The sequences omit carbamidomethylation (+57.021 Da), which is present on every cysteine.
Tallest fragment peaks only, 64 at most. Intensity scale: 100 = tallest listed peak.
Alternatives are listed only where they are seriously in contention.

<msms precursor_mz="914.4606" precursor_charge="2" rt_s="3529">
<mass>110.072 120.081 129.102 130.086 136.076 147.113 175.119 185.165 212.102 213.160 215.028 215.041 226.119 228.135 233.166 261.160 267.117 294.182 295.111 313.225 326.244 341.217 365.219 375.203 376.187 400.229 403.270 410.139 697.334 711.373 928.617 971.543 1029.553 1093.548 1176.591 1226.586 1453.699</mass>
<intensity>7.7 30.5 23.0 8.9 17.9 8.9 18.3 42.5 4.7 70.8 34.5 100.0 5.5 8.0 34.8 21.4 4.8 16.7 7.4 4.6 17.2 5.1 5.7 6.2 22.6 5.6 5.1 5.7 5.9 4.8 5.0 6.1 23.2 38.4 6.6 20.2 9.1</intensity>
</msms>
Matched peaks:
- y1 +K, 147.113
- y2 +F, 294.182
- y3 +A, 365.219
- y6 +M[Oxidation]NA, 697.334
- y9 +PWL, 1093.548
- b2 +IV, 213.160
- b3 +I, 326.244
- y1-18, 129.102
- y1-17, 130.086
- y9-64, 1029.553
- y10-64, 1176.591
- a2, 185.165
- IFD internal, 376.187
- FDM[Oxidation] internal, 410.139
- imm. F, 120.081
Assignment: IVIFDM[Oxidation]PWLM[Oxidation]NAAFK (prob. 99%)
Modifications: oxidation on M6 and oxidation on M10; Chemical formula: C87H130N18O21S2; Precursor mass error: -1.8 ppm; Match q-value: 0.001; Order taken from the database: I1-V2, F4-M6, P7-L9, M10-A12

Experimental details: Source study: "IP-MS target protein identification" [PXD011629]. Recorded for this sample: material: SDS-PAGE gel band of immunoprecipitate; treatment: immunoprecipitation with monoclonal antibody; extract: antibody pull-down, in-gel digest. The digesting enzyme was trypsin. The data were collected using HCD fragmentation.